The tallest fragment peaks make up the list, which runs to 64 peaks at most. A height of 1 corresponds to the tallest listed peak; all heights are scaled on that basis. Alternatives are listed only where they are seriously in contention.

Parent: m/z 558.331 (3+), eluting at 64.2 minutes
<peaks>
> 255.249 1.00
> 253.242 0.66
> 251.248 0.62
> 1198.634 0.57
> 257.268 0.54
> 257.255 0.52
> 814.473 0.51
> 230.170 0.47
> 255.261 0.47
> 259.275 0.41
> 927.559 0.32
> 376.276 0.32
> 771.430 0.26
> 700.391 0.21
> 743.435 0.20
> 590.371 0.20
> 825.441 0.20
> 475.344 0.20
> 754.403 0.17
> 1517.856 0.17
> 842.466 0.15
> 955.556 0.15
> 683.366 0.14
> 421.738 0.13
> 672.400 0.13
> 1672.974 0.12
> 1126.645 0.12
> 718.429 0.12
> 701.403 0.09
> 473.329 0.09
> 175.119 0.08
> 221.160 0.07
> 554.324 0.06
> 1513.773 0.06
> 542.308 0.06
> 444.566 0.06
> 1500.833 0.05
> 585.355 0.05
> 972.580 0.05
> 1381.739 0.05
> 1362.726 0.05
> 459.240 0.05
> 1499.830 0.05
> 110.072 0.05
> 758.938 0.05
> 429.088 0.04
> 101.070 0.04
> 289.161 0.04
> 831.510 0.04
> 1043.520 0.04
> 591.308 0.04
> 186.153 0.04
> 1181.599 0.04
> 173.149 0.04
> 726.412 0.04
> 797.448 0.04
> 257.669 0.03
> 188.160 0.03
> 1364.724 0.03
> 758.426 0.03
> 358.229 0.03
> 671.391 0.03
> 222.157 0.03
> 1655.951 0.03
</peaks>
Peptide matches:
* (+229.16)-QRGEAALQDVK(+229.16) (99%)
Modifications: a TMT 6/10/11-plex tag on the N-terminus and a TMT 6/10/11-plex tag on K11
Chemical formula: C66[13C]8H127N19[15N]2O22
Theoretical neutral mass: 1671.9674 Da
Share of listed intensity explained: 46%
Cleavages seen: 9 of 10
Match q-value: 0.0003
Precursor neutral mass: 1671.971 Da
Order not fixed by the main ion series: G3-E4
Ion assignments: {"376.28": "y1", "475.34": "y2", "590.37": "y3", "718.43": "y4", "831.51": "y5", "358.23": "b1", "257.67": "b2++", "700.39": "b4", "771.43": "b5", "842.47": "b6", "421.74": "b6++", "955.56": "b7", "542.31": "b8++", "1198.63": "b9", "701.40": "y4-NH3", "554.32": "b3-NH3", "683.37": "b4-NH3", "754.40": "b5-NH3", "825.44": "b6-NH3", "591.31": "b9-NH3++", "672.40": "a4", "743.44": "a5", "814.47": "a6", "927.56": "a7", "1672.97": "p", "101.07": "Imm-Q", "230.17": "cleaved tag"}

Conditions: Organism(s): Cyprinodon variegatus. Conditions of this sample: run type: fraction series; material: liver; sex: male; TMT mix: 5 ethinyl estradiol 100 ng/L pools and 5 solvent control (DMSO) pools; time: 7 days exposure. Digested with trypsin. Data acquired on LTQ Orbitrap Elite.